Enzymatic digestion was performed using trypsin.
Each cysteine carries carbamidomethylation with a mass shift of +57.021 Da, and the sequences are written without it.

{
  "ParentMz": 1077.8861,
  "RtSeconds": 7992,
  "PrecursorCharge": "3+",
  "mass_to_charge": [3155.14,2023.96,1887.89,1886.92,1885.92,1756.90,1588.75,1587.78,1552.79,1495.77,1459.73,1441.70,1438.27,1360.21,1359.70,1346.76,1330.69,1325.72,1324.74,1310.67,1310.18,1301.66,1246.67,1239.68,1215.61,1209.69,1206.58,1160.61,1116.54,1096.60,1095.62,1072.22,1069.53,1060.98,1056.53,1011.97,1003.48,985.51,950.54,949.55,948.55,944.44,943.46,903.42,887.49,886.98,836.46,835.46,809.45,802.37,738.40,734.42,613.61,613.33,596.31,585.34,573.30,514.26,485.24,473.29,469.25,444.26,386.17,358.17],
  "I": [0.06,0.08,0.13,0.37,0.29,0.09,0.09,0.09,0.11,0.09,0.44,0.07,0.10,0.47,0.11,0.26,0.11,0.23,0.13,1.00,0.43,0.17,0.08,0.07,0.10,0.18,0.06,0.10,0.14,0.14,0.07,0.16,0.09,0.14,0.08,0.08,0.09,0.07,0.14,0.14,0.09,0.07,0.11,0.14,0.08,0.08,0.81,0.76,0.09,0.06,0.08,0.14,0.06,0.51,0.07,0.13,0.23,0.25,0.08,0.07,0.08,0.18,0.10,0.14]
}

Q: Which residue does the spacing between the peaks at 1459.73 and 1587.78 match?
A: gap=128.05; residue=glutamine (Q); residue mass=128.06

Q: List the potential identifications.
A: KNDGVVPVISSLHPSNQPFVNVTNDEPATR
ID confidence: high, 99%

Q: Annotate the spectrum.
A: y4 at 444.26; y5 at 573.30; y7 at 802.37; y8 at 903.42; y10 at 1116.54; y11 at 1215.61; y13 at 1459.73; y14 at 1587.78; y17 at 1885.92; y17^2+ at 943.46; y18^2+ at 1011.97; y24^2+ at 1310.18; y25^2+ at 1359.70; b3 at 358.17; b5 at 514.26; b6 at 613.33; b8 at 809.45; b11 at 1096.60; b12 at 1209.69; b13 at 1346.76; b17^2+ at 886.98; y13-H2O at 1441.70; y18-NH3^2+ at 1003.48; y24-NH3^2+ at 1301.66; b6-NH3 at 596.31; a6 at 585.34; prec-NH3^3+ at 1072.22; internal-NDGV at 386.17; y24^2+ isotope at 1310.67; y17 isotope at 1886.92

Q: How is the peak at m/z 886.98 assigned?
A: What appears at m/z 886.98 is b17^2+, namely the first 17 residues (KNDGVVPVISSLHPSNQ), charge 2+.